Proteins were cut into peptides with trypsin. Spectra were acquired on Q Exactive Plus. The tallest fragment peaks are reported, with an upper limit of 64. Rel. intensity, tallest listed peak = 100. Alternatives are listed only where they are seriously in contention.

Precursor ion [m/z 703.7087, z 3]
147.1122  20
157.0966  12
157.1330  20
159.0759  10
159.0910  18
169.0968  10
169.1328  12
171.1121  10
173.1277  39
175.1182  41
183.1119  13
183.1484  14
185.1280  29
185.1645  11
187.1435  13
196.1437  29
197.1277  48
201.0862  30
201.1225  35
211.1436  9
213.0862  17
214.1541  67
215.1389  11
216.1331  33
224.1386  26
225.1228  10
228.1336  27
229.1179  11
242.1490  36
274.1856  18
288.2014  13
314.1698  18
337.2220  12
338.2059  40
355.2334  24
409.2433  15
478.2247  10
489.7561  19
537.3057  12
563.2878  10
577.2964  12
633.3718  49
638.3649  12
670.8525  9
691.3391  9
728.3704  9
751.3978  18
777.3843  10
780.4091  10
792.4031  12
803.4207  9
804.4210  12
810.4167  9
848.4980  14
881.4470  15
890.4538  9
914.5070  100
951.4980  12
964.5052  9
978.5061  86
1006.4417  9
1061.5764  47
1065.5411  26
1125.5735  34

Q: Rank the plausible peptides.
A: QLLAEVDSKFPTM(ox)PFTLR
Reliability: 99%

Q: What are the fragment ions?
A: 175.1182 y1+; 214.1541 a2+; 224.1386 b2-H2O+; 225.1228 b2-NH3+; 242.1490 b2+; 288.2014 y2+; 314.1698 internal LAE; 337.2220 b3-H2O+; 338.2059 b3-NH3+; 355.2334 b3+; 409.2433 b4-NH3+; 478.2247 internal DSKF; 489.7561 y8++; 537.3057 b5-H2O+; 563.2878 y9++; 633.3718 y5+; 670.8525 y11++; 728.3704 y12++; 751.3978 b7-H2O+; 780.4091 y6+; 881.4470 y7+; 914.5070 y8-CH4SO+; 978.5061 y8+; 1061.5764 y9-CH4SO+; 1125.5735 y9+

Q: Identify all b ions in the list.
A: b2 and b3.

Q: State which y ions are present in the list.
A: y1, y2, y5, y6, y7, y8, y9, y11 and y12.

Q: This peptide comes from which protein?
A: Peptidase M24 domain-containing protein (PTTT1_LOCUS14708, A0A8J9S3K0), residues 175 to 192.